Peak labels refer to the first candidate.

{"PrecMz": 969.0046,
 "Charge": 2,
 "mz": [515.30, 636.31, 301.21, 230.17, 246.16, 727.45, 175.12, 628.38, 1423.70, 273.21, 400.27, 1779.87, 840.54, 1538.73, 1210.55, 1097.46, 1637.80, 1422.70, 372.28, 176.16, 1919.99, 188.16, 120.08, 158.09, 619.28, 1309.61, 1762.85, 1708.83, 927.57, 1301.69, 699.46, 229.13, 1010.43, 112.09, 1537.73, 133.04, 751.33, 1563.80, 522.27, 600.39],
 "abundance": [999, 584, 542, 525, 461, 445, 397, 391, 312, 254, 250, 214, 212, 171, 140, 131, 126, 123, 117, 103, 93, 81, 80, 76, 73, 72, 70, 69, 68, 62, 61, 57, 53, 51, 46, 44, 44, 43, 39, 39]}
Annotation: 175.12 [y1] | 246.16 [y2] | 522.27 [y4] | 636.31 [y5] | 751.33 [y6] | 1010.43 [y8] | 1097.46 [y9] | 1210.55 [y10] | 1309.61 [y11] | 1422.70 [y12] | 1537.73 [y13] | 301.21 [b1] | 400.27 [b2] | 515.30 [b3] | 628.38 [b4] | 727.45 [b5] | 840.54 [b6] | 927.57 [b7] | 1301.69 [b10] | 158.09 [y1-NH3] | 229.13 [y2-NH3] | 619.28 [y5-NH3] | 273.21 [a1] | 372.28 [a2] | 600.39 [a4] | 699.46 [a5] | 112.09 [immonium R-NH3] | 120.08 [immonium F] | 133.04 [immonium C(cam)] | 230.17 [tag ion]
Peptide: (tmt)-AVDLVLSC(cam)VDNFEAR
Match confidence: very strong
PTMs: a TMT 6/10/11-plex tag on the N-terminus and carbamidomethylation on C8; Precursor error: +1.0 ppm; Explained intensity: 83%; Bond coverage: 12 of 14; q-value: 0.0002; Source protein: Ubiquitin-like modifier-activating enzyme 5 (NEMVEDRAFT_v1g189522, A7SGA5)

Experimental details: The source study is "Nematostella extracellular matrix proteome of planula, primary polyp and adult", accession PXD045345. The sample was prepared from Nematostella vectensis. The sample: material: decellularized mesoglea (extracellular matrix). Enzymatic digestion was performed using trypsin. Instrument used: Q Exactive.